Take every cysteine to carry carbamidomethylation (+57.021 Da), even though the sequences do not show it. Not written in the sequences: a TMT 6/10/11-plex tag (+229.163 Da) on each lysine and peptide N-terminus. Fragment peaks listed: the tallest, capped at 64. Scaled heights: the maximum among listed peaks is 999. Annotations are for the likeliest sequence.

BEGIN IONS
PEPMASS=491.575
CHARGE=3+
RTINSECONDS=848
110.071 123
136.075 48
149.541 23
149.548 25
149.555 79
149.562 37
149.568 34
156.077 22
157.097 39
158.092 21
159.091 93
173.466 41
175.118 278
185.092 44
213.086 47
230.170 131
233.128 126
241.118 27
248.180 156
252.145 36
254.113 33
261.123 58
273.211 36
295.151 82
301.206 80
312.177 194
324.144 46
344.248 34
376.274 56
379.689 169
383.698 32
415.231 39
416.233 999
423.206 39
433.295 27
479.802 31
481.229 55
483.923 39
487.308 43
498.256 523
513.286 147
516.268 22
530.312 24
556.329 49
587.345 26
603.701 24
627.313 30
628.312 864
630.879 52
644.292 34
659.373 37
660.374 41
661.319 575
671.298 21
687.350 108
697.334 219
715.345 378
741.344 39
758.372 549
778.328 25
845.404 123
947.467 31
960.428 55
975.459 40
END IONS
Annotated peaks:
110.071 → imm H
136.075 → imm Y
157.097 → int SP-CO
158.092 → y1-NH3
159.091 → imm W
175.118 → y1
185.092 → int SP
213.086 → int DP
230.170 → whole tag
233.128 → int PY-CO
241.118 → y3-NH3++
261.123 → int PY
273.211 → a1
295.151 → y2-NH3
301.206 → b1
312.177 → y2
324.144 → int WH
379.689 → y5++
416.233 → b2
423.206 → y6++
481.229 → y3-NH3
498.256 → y3
513.286 → b3
628.312 → b4
644.292 → y4-NH3
661.319 → y4
687.350 → a5
697.334 → b5-H2O
715.345 → b5
741.344 → y5-NH3
758.372 → y5
845.404 → y6
947.467 → a7
960.428 → y7
975.459 → b7
Sequence: ADPDSPYWHR (prob. 0.99)
Molecular formula: C64[13C]4H94N17[15N]O19
Theoretical neutral mass: 1471.7047 Da
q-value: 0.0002
Protein's organism: Chaetomium thermophilum
Order not shown by the fragments: none

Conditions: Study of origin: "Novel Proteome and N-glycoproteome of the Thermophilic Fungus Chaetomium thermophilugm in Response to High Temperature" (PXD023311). This one is from Thermochaetoides thermophila. Proteins were subjected to digestion with trypsin. Measured on Q Exactive Plus (HCD).